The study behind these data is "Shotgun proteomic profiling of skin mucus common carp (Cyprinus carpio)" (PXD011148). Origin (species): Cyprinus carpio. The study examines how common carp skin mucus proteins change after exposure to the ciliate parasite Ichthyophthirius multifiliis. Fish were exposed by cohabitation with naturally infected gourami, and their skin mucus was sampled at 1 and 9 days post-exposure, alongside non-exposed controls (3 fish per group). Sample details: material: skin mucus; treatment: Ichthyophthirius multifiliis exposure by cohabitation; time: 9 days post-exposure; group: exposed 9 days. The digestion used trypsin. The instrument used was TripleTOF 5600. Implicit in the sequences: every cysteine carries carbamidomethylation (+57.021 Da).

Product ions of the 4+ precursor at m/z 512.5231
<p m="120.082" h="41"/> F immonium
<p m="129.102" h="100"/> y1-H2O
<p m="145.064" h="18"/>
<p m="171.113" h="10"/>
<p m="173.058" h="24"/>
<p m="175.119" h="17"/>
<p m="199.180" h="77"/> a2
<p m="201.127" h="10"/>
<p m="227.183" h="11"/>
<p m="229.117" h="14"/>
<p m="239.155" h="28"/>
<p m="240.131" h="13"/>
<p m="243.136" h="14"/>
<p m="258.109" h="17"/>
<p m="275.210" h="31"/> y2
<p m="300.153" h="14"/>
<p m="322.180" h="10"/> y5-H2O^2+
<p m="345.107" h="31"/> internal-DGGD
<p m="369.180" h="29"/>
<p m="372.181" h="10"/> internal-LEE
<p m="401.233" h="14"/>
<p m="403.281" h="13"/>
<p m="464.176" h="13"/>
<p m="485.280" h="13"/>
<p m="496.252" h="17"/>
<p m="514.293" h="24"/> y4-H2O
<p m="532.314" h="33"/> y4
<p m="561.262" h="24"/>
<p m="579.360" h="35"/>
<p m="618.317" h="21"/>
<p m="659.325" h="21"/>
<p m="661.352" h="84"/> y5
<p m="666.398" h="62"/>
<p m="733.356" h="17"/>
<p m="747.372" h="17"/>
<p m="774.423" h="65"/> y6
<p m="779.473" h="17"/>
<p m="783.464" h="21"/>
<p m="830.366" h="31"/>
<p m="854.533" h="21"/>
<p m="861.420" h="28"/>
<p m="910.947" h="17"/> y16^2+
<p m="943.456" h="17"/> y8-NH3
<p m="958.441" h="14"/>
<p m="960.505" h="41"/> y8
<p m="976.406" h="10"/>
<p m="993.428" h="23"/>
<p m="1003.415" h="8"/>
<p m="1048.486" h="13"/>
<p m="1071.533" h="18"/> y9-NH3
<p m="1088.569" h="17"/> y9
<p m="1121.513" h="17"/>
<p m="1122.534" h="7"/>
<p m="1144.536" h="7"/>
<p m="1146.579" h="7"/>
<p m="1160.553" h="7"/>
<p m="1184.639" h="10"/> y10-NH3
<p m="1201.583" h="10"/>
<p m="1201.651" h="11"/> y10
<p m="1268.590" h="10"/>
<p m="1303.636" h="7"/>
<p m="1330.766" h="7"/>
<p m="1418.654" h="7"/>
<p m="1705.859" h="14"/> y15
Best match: LLDGGDFKLQDALEEQKK (99%)
PTMs: none | Molecular formula: C90H147N23O31 | Monoisotopic mass: 2046.0633 Da | Matched intensity: 46% | Order not fixed by the main ion series: G4-K8, D11-A12, E15-Q16